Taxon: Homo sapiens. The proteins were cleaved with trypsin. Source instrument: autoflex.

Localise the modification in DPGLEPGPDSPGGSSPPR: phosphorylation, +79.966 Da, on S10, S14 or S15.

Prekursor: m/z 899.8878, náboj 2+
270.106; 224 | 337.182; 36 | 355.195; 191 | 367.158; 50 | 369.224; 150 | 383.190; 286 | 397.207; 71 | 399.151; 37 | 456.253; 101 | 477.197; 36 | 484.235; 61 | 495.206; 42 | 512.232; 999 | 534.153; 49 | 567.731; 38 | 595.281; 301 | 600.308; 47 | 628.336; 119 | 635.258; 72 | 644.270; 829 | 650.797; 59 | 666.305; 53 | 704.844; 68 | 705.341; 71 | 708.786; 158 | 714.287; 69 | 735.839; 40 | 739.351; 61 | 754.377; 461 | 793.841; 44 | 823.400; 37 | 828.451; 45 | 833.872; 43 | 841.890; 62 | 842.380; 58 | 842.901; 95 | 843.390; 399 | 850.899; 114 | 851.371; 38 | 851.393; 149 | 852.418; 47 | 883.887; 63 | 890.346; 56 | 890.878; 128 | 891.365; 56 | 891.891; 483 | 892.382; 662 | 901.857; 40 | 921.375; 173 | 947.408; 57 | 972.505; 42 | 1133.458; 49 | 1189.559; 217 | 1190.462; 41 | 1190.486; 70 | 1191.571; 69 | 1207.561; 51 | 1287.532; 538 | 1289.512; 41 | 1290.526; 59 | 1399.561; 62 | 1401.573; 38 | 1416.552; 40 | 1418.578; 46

The site is S10: DPGLEPGPDS[Phospho]PGGSSPPR. Checked against y_6 at 600.308 and y_8 at 754.377: S10 fits, no fit for S14. The assignment to S10 agrees with y_4 at 456.253, y_6 at 600.308 and y_8 at 754.377, while the assignment to S15 does not.

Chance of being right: 99%
Labelled peaks:
- y_3, 369.224
- y_4, 456.253
- y_6, 600.308
- y_8, 754.377
- y_9, 921.375
- y_11, 1133.458
- y_12, 1190.486
- y_13, 1287.532
- y_13^2, 644.270
- y_14, 1416.552
- y_14^2, 708.786
- y_16^2, 793.841
- y_17^2, 842.380
- b_3, 270.106
- b_4, 383.190
- b_5, 512.232
- b_7, 666.305
- y_9-98, 823.400
- y_13-98, 1189.559
- y_13-98^2, 595.281
- y_13-18^2, 635.258
- y_14-17, 1399.561
- b_10-98, 947.408
- a_4, 355.195
- a_5, 484.235
- parent-98^2, 850.899
- parent-18^2, 890.878
- parent-17^2, 891.365
- int(PGPD), 367.158
- int(PGLE), 397.207
- int(PGPDS[Phospho]), 534.153
- parent-98^2+i, 851.393